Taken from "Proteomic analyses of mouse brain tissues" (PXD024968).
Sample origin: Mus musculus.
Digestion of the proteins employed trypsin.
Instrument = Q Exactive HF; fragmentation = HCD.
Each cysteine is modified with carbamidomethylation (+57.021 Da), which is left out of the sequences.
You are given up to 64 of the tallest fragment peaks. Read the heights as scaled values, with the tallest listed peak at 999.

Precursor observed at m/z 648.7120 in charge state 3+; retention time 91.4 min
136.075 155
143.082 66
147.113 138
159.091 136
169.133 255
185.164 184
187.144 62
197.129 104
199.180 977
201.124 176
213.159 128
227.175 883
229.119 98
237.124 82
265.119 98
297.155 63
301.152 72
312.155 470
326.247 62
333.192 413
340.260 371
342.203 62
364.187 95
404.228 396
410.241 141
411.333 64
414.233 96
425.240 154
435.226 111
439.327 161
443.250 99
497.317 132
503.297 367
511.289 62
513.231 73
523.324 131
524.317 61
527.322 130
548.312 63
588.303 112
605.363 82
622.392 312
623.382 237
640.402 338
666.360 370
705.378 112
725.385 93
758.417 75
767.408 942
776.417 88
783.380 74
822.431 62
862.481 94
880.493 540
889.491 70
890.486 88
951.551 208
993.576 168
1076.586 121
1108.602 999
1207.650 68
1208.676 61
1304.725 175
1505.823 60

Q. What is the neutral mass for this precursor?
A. Result 1943.114 Da; calc: (m/z − 1.00728) × 3.

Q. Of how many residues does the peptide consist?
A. It contains 17 residues.

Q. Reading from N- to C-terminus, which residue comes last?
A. K (lysine).

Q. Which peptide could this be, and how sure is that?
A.
1) LLIVSNPVDILTYVAWK (99%)

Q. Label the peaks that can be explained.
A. 1108.60 = y9 | 199.18 = a2 | 767.41 = y6 | 227.18 = b2 | 880.49 = y7 | 312.16 = internal PVD | 333.19 = y2 | 404.23 = y3 | 340.26 = b3 | 666.36 = y5 | 503.30 = y4 | 640.40 = b6 | 622.39 = b6-H2O | 169.13 = internal PV-CO | 623.38 = b6-NH3 | 951.55 = b9 | 185.16 = internal IV-CO | 201.12 = internal DI-CO | 1304.73 = y11 | 993.58 = y8 | 439.33 = b4 | 136.08 = Y immonium | 425.24 = internal PVDI | 147.11 = y1 | 159.09 = W immonium | 213.16 = internal IV | 435.23 = internal TYVA | 197.13 = internal PV | 443.25 = internal DILT | 229.12 = internal DI | 265.12 = internal TY | 414.23 = internal IVSN | 364.19 = internal TYV | 862.48 = y7-H2O | 237.12 = internal TY-CO | 301.15 = internal VSN | 411.33 = a4 | 342.20 = internal DIL

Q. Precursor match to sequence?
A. The error is +0.5 ppm, given a calculated m/z of 648.7117.

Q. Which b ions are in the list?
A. b2, b3, b4, b6 and b9.

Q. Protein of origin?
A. L-lactate dehydrogenase A chain (Ldha, P06151), residues 133 to 149.